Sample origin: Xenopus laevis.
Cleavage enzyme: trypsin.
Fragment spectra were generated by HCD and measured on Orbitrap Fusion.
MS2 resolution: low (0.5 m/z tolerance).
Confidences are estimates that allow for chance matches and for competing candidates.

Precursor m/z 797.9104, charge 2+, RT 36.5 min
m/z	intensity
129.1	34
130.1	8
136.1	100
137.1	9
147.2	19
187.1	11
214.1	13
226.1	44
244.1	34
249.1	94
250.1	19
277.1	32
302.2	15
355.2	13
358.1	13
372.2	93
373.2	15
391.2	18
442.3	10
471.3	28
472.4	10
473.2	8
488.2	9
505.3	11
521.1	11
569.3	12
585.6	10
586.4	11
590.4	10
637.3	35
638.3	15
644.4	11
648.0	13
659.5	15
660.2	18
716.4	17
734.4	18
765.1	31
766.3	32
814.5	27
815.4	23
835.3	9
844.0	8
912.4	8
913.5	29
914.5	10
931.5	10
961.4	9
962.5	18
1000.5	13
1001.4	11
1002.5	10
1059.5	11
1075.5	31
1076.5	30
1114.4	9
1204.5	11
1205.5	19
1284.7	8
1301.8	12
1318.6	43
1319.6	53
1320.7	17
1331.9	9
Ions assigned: y1 at 147.2 | y3 at 372.2 | y4 at 471.3 | y5 at 586.4 | y6^2 at 358.1 | y7 at 814.5 | y8 at 961.4 | y9 at 1075.5 | y10 at 1204.5 | y11 at 1318.6 | b2 at 277.1 | b3 at 391.2 | y1-H2O at 129.1 | y3-NH3 at 355.2 | y5-NH3 at 569.3 | b10-H2O at 1205.5 | a2 at 249.1 | y4 M+1 at 472.4
Sequence: YINENFVEDVPKK
Probability correct: 0.99
Precursor mass error: +1.5 ppm
Bond coverage: 10 of 12
Protein match: Arachidonate 12-lipoxygenase, 12R type S homeolog (alox12b.S, Q5FWK8)
Measured neutral mass: 1593.806 Da
Residues the ladder does not order: Y1-I2, P11-K12